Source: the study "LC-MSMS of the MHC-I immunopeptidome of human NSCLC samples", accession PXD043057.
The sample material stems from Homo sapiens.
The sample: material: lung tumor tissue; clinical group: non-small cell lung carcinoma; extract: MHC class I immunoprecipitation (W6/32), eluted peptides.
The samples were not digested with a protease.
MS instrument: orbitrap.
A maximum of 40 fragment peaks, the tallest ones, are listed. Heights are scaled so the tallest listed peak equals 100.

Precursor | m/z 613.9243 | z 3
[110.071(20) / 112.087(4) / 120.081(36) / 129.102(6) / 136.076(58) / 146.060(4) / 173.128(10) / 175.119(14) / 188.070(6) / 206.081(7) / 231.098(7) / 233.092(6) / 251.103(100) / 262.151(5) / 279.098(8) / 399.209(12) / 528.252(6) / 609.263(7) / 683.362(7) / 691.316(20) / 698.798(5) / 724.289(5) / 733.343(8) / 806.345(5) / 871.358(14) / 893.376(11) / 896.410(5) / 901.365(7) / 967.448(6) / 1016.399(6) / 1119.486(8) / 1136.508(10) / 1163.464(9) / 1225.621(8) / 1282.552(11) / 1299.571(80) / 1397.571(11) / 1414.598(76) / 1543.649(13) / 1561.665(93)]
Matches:
1) DYFDYSRSDYEHSR (0.99)
Modifications: none; Formula: C80H106N22O29; Cleavages seen: 11 of 13; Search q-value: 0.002; Source protein: Pre-mRNA-splicing factor CWC22 homolog (CWC22, Q9HCG8); Taxon: Homo sapiens
Peak labels: 251.103 (a2), 1561.665 (y12), 1299.571 (y10), 1414.598 (y11), 136.076 (Imm-Y), 120.081 (Imm-F), 691.316 (y5), 110.071 (Imm-H), 175.119 (y1), 1543.649 (y12-H2O), 399.209 (y3), 1282.552 (y10-NH3), 1397.571 (y11-NH3), 893.376 (y7), 1136.508 (y9), 1119.486 (y9-NH3), 279.098 (b2), 528.252 (y4), 806.345 (y6), 698.798 (y11-H2O 2+), 262.151 (y2), 112.087 (Imm-R-NH3)